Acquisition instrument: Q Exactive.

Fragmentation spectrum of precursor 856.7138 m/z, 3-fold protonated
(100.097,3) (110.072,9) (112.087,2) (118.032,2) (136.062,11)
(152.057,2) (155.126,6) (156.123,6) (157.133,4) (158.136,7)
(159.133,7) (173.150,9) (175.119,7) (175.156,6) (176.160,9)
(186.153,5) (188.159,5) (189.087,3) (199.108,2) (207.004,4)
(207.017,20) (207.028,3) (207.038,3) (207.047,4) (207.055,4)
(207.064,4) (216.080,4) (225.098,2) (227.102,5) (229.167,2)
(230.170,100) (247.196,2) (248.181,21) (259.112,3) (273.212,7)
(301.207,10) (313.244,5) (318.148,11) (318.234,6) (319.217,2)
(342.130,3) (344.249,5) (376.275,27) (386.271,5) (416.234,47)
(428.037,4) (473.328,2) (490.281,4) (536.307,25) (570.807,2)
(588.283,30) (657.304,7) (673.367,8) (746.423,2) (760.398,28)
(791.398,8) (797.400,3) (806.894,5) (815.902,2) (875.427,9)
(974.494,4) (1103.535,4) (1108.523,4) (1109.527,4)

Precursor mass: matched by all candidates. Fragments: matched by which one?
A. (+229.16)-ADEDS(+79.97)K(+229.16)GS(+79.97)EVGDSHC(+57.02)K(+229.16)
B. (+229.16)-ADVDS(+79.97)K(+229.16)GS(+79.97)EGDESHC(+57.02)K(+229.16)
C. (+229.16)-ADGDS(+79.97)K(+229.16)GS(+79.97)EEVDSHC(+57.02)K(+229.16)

Candidate C, (+229.16)-ADGDS(+79.97)K(+229.16)GS(+79.97)EEVDSHC(+57.02)K(+229.16). Matched b and y ions stand at 7 for A, 6 for B and 10 for C.

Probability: 0.99
Matched peaks: 376.275 = y1, 536.307 = y2, 673.367 = y3, 760.398 = y4, 875.427 = y5, 974.494 = y6, 1103.535 = y7, 301.207 = b1, 416.234 = b2, 588.283 = b4, 657.304 = b5-H3PO4, 273.212 = a1, 110.072 = immonium H, 230.170 = tag ion